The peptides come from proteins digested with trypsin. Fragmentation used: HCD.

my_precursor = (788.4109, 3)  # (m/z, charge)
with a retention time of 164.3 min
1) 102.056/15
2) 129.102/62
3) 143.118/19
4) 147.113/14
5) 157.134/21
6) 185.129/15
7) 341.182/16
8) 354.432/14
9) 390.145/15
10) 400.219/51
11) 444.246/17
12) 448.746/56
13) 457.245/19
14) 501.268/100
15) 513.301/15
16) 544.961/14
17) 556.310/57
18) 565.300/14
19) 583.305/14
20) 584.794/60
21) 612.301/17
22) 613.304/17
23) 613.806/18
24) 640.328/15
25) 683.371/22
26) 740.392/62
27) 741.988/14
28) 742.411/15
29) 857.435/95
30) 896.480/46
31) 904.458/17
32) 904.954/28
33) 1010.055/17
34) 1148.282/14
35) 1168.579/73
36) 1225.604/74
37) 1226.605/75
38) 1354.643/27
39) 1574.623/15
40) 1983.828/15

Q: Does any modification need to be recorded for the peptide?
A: Yes, specifically carbamylation on the N-terminus.

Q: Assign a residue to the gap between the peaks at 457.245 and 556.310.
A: Here the gap is 99.065, a match for valine (V) with its residue mass of 99.068.

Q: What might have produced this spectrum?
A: (carb)-IKGDVPSVGLEGPDVDLQGPEAK
Posterior probability: 99%

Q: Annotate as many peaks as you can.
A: 147.113: y1 +K | 444.246: y4 +PEA | 501.268: y5 +G | 742.411: y7 +LQ | 857.435: y8 +D | 1168.579: y11 +PDV | 584.794: y11++ | 1225.604: y12 +G | 613.304: y12++ | 1354.643: y13 +E | 904.458: y18++ | 457.245: b4 | 556.310: b5 +V | 740.392: b7 +PS | 896.480: b9 +VG | 448.746: b9++ | 612.301: y6-NH3 | 129.102: a1 | 341.182: int PSVG | 400.219: int KGDV | 583.305: int PSVGLE | 102.056: E immonium | 613.806: y12++ M+1 | 904.954: y18++ M+1 | 1226.605: y12 M+1

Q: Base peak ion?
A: m/z 501.268 is due to y5, that is, the last 5 residues (GPEAK), charge 1+.

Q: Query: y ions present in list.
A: y1, y4, y5, y7, y8, y11, y12, y13 and y18.

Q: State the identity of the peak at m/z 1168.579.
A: At m/z 1168.579 the ion is y11, which denotes the last 11 residues (PDVDLQGPEAK), charge 1+.